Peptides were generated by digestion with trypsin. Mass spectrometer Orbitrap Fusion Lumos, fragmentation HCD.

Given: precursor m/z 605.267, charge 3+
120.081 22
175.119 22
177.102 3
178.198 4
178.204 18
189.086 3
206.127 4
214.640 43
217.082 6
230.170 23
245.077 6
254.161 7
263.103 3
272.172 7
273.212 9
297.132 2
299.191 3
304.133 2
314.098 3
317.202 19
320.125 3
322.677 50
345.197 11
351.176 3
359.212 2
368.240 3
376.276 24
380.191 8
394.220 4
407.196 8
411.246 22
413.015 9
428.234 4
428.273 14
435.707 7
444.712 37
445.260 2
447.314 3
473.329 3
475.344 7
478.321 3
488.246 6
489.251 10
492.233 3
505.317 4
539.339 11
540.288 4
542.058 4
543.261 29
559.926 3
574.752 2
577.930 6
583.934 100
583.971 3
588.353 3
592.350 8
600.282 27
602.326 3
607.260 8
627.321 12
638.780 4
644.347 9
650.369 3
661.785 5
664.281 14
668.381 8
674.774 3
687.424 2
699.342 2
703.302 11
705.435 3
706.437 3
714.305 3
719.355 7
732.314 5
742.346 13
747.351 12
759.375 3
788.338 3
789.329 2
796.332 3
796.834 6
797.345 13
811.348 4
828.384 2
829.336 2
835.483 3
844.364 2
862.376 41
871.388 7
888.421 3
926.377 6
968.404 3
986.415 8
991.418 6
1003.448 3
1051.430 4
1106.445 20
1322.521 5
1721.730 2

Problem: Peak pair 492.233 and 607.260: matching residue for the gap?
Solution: A difference of 115.027 is observed; it matches aspartate (D), residue mass 115.027.

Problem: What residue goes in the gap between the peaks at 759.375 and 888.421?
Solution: Taking the difference yields 129.046, in agreement with glutamate (E), residue mass 129.043.

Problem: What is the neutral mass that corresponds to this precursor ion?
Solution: Using (m/z − 1.00728) × 3, the mass is 1812.779 Da.

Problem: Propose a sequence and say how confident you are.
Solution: (tmt)-DM(ox)DGFDEDSEPRR [99%]

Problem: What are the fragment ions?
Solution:
* 120.08 = imm. F
* 175.12 = y1+
* 206.13 = y3-NH3++
* 214.64 = y3++
* 230.17 = cleaved tag
* 317.20 = a1+
* 320.13 = internal DGF
* 322.68 = y5++
* 345.20 = b1+
* 380.19 = y6++
* 411.25 = y3-NH3+
* 428.23 = b2-CH4SO+
* 428.27 = y3+
* 435.71 = y7-H2O++
* 444.71 = y7++
* 492.23 = b2+
* 540.29 = y4-NH3+
* 543.26 = b3-CH4SO+
* 583.93 = p-CH4SO+++
* 600.28 = b4-CH4SO+
* 607.26 = b3+
* 627.32 = y5-NH3+
* 644.35 = y5+
* 661.79 = y11++
* 664.28 = b4+
* 742.35 = y6-NH3+
* 747.35 = b5-CH4SO+
* 759.38 = y6+
* 811.35 = b5+
* 862.38 = b6-CH4SO+
* 871.39 = y7-NH3+
* 888.42 = y7+
* 926.38 = b6+
* 986.42 = y8-NH3+
* 991.42 = b7-CH4SO+
* 1003.45 = y8+
* 1106.45 = b8-CH4SO+
* 1322.52 = b10-CH4SO+

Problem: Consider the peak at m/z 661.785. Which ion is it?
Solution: The signal at m/z 661.785 is annotated y11++: the last 11 residues (DGFDEDSEPRR), charge 2+.